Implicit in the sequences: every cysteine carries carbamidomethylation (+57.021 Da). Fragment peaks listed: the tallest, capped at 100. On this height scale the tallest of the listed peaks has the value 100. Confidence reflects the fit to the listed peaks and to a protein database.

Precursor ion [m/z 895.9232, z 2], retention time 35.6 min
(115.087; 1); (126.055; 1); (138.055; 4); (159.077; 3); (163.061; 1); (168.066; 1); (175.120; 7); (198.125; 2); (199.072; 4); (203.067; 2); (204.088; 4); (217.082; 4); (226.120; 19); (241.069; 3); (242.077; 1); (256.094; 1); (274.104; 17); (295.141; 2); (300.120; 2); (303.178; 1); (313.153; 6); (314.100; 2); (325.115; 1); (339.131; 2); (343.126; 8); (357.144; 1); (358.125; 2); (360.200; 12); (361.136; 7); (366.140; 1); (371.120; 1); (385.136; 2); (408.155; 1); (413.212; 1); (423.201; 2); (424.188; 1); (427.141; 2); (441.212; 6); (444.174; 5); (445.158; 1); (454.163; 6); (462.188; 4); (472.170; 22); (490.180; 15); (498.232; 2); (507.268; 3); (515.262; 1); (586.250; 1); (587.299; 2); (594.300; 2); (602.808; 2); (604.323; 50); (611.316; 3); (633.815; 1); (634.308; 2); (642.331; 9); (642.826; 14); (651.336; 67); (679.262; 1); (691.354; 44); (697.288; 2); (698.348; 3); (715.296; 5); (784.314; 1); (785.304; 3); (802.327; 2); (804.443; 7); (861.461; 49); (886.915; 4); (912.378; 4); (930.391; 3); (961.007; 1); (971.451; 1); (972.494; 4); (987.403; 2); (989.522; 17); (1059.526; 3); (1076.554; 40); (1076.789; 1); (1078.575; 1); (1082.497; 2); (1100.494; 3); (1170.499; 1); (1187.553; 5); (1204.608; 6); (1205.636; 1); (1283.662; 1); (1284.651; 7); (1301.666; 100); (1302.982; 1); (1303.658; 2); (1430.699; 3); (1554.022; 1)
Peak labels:
- y1 +R, 175.120
- y2 +Q, 303.178
- y3 +G, 360.200
- y4 +F, 507.268
- y5 +P, 604.323
- y6 +S, 691.354
- y7 +L, 804.443
- y8 +G, 861.461
- y9 +Q, 989.522
- y10 +S, 1076.554
- y11 +Q, 1204.608
- y11^2, 602.808
- y12 +P, 1301.666
- y12^2, 651.336
- y13 +E, 1430.699
- b2 +TG, 159.077
- b3 +D, 274.104
- b4 +S, 361.136
- b5 +E, 490.180
- b7 +PQ, 715.296
- b8 +S, 802.327
- b9 +Q, 930.391
- b10 +G, 987.403
- b11 +L, 1100.494
- y5-NH3, 587.299
- y9-NH3, 972.494
- y10-NH3, 1059.526
- y11-NH3^2, 594.300
- y12-H2O, 1283.662
- y12-NH3, 1284.651
- y12-H2O^2, 642.331
- y12-NH3^2, 642.826
- b3-H2O, 256.094
- b4-H2O, 343.126
- b5-H2O, 472.170
- b7-H2O, 697.288
- b8-H2O, 784.314
- b8-NH3, 785.304
- b9-H2O, 912.378
- b12-NH3, 1170.499
- a5, 462.188
- parent-H2O^2, 886.915
- int PQ-CO, 198.125
- int SE-H2O, 199.072
- int DS, 203.067
- int SE, 217.082
- int PQ, 226.120
- int PQS-H2O, 295.141
- int PQS, 313.153
- int PQSQ, 441.212
- int PQSQG, 498.232
- int PQSQGL, 611.316
What it could be:
- TGDSEPQSQGLSPFGQR (0.99)
Mods: none
Molecular formula: C74H115N23O29
Calculated monoisotopic mass: 1789.8231 Da
Precursor mass error: +4.9 ppm
Share of listed intensity explained: 89%
Order taken from the database: T1-G2

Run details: The sample comes from Homo sapiens. The fragmentation method was HCD.